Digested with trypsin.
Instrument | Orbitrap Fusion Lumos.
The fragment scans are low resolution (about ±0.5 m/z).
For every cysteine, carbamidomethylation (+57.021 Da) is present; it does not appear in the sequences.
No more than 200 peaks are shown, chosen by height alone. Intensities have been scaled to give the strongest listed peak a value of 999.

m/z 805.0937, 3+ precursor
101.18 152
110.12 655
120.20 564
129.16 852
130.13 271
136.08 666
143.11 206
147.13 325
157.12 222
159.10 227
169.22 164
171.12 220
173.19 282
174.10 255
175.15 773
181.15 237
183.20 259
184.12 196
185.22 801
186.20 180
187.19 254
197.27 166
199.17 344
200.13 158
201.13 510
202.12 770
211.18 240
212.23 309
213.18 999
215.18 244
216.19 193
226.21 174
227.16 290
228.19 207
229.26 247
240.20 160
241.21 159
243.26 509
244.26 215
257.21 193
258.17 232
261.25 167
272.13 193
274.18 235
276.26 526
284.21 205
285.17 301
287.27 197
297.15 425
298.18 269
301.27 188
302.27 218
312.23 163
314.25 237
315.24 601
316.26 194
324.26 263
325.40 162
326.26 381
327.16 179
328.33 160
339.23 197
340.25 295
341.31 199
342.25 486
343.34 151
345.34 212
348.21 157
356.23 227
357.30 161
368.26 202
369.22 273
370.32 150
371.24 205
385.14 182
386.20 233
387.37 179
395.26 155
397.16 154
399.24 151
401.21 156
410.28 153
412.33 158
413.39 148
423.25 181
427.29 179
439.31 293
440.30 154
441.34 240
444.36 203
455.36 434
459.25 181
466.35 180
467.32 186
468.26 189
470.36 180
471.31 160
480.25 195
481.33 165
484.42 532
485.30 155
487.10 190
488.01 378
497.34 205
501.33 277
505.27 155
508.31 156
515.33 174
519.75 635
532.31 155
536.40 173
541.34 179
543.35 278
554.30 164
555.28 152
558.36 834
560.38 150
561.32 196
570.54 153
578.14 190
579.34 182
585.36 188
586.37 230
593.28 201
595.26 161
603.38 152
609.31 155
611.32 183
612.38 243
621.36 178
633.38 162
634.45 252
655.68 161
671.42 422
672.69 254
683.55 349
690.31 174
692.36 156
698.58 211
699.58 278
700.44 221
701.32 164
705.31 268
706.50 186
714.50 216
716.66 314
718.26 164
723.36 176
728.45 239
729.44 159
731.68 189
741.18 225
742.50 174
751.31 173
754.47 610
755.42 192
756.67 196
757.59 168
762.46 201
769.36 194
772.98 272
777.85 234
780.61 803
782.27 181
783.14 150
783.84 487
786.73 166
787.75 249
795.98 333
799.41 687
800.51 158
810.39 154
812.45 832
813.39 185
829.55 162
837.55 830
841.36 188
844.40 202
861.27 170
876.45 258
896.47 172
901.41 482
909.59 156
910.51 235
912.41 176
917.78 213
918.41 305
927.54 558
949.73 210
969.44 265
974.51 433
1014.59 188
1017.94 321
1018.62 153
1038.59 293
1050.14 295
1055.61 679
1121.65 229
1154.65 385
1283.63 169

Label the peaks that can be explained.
[(175.15, "y1"), (274.18, "y2"), (484.42, "y4"), (612.38, "y5"), (683.55, "y6"), (342.25, "y6^2"), (754.47, "y7"), (1038.59, "y9"), (699.58, "y12^2"), (812.45, "y14^2"), (1050.14, "y18^2"), (202.12, "b2"), (315.24, "b3"), (386.20, "b4"), (515.33, "b5"), (157.12, "y1-H2O"), (257.21, "y2-NH3"), (466.35, "y4-H2O"), (297.15, "b3-H2O"), (368.26, "b4-H2O"), (901.41, "y8 or b16^2"), (799.41, "precursor-H2O^3"), (110.12, "immonium H"), (120.20, "immonium F"), (485.30, "y4 13C"), (755.42, "y7 13C")]

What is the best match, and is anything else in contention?
1) NSIAEFKPEIVFHM(ox)AAQPLVR: 99%

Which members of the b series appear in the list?
b2, b3, b4 and b5.

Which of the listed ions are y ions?
y1, y2, y4, y5, y6, y7, y9, y12, y14 and y18.

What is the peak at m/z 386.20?
m/z 386.20, ion b4, the first 4 residues (NSIA), charge 1+.